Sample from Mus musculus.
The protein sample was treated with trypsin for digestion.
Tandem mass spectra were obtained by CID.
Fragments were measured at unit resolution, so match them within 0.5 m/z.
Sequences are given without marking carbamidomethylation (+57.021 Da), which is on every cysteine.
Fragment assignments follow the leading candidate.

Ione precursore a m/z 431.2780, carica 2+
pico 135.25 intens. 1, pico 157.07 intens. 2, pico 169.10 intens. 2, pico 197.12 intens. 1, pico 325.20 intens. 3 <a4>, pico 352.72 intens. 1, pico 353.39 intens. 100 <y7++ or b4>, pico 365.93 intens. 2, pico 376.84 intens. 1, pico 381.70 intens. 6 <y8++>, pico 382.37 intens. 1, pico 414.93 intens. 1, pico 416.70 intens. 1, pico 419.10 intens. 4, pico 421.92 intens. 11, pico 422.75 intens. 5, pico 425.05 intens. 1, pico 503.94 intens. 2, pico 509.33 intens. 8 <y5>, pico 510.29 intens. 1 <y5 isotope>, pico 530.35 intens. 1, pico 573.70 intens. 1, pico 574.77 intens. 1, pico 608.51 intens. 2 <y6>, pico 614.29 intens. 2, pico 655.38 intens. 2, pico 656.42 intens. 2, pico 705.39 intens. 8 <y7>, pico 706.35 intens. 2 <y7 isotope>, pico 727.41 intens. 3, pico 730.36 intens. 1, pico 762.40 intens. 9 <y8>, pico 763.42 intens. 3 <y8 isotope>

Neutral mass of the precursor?
Applying (m/z − 1.00728) × 2 yields 860.541 Da.

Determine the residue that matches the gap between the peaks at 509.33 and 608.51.
Here the gap is 99.18, a match for valine (V) with its residue mass of 99.07.

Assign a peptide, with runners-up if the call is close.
{"VGPVSVVAK[+6.0201]": 0.98}

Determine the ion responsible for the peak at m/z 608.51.
Assignment for m/z 608.51: y6, i.e. the last 6 residues (VSVVAK), charge 1+.

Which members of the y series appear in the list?
y5, y6, y7 and y8.